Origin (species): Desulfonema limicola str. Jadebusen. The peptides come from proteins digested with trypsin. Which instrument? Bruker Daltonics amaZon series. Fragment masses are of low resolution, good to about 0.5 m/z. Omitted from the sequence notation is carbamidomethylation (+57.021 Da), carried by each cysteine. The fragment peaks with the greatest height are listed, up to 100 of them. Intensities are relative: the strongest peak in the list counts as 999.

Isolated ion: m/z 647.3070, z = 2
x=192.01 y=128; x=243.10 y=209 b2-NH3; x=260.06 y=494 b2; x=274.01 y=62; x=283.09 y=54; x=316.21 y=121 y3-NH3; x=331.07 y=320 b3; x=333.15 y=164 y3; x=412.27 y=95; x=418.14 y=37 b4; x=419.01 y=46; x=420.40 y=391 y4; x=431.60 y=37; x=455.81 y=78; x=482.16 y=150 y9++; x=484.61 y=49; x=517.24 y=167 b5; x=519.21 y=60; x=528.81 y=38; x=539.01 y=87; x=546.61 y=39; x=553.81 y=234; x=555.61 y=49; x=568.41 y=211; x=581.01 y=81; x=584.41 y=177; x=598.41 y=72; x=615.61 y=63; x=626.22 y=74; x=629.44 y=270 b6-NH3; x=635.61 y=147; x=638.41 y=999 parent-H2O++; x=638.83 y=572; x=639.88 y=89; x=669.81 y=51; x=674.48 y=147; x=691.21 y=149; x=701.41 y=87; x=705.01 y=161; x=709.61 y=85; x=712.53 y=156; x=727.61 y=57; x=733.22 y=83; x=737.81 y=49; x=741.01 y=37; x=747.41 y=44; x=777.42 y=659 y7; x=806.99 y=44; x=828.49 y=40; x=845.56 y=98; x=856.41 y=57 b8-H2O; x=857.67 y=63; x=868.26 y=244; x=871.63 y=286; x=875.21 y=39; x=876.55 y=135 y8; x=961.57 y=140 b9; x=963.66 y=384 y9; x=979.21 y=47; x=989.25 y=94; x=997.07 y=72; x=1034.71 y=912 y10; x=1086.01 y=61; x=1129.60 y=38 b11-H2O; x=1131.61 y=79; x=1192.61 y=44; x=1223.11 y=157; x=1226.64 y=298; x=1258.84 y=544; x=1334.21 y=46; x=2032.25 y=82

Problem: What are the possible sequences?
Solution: MQASVEDISSVK
Est. probability: 99%

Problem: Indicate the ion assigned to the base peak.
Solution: At m/z 638.41 the ion is parent-H2O++, which denotes the whole peptide after loss of water.

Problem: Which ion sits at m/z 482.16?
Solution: What appears at m/z 482.16 is y9++, namely the last 9 residues (SVEDISSVK), charge 2+.